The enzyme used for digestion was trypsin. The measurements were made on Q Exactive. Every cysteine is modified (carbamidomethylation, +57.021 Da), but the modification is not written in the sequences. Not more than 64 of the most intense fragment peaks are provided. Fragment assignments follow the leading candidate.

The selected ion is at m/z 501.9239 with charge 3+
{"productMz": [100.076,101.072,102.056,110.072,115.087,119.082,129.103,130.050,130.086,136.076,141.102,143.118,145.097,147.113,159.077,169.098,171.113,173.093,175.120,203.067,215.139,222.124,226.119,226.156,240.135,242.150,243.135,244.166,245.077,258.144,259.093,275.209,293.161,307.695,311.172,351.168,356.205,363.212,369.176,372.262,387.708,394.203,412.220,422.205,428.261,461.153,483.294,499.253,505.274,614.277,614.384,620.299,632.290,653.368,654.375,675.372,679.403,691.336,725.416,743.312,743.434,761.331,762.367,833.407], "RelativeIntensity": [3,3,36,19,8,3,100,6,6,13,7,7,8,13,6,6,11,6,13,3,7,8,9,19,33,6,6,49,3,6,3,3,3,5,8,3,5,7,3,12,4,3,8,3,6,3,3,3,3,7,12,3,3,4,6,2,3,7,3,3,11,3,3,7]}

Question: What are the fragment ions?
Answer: 147.113 y(1); 244.166 y(2); 372.262 y(3); 614.384 y(5); 307.695 y(5)++; 743.434 y(6); 258.144 b(2); 632.290 b(6); 761.331 b(7); 129.103 y(1)-H2O; 130.086 y(1)-NH3; 226.156 y(2)-H2O; 483.294 y(4)-H2O; 242.150 y(4)-H2O++; 725.416 y(6)-H2O; 363.212 y(6)-H2O++; 240.135 b(2)-H2O; 311.172 b(3)-H2O; 412.220 b(4)-H2O; 499.253 b(5)-H2O; 614.277 b(6)-H2O; 743.312 b(7)-H2O; 102.056 a(1); 145.097 internal-AT-CO; 173.093 internal-AT; 203.067 internal-SD; 215.139 internal-EI-CO; 243.135 internal-EI; 245.077 internal-DE; 259.093 internal-EE; 461.153 internal-SDEE

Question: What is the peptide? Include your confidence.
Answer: EKATSDEEIEKPK
Match confidence: 0.99

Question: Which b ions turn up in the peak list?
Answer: b2, b6 and b7.

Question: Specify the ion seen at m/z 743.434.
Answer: Assignment for m/z 743.434: y(6), i.e. the last 6 residues (EIEKPK), charge 1+.